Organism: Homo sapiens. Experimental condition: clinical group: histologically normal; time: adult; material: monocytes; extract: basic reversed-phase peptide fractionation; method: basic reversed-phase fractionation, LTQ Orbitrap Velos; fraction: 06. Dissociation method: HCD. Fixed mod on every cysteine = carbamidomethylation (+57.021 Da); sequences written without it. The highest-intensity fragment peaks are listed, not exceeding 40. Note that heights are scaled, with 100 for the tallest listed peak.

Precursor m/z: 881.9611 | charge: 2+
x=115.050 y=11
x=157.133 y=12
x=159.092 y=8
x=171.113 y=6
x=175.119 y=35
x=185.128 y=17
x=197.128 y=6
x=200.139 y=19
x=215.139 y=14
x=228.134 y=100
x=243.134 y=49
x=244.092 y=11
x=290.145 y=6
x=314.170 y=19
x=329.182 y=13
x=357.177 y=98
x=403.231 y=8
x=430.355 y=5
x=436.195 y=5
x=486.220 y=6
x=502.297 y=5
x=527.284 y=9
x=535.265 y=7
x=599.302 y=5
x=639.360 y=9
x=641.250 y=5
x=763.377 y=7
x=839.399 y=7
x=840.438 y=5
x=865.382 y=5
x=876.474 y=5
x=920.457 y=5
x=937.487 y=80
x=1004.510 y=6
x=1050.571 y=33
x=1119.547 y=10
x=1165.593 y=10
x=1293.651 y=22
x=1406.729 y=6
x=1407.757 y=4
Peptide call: (carb)-ALEIGADLPSNHVIDR (firm)
Modifications: carbamylation on the N-terminus | Mass error: +3.8 ppm | Share of listed intensity explained: 82% | Bond coverage: 14 of 15 | From protein: Protein arginine N-methyltransferase 5 (PRMT5, O14744) | Residues: 205-220 | Protein's organism: Homo sapiens | Observed mass: 1761.908 Da
Peak assignments:
- 228.13: b2
- 357.18: b3
- 937.49: y8
- 243.13: internal-LE
- 175.12: y1
- 1050.57: y9
- 1293.65: y12
- 200.14: a2
- 215.14: internal-LE-CO
- 329.18: a3
- 115.05: b1
- 244.09: internal-GAD
- 1165.59: y10
- 639.36: y5
- 527.28: b5
- 403.23: y3
- 535.27: internal-PSNHV
- 171.11: internal-IG
- 290.15: y2
- 1406.73: y13
- 502.30: y4
- 920.46: y8-NH3
- 436.20: internal-PSNH
- 840.44: y7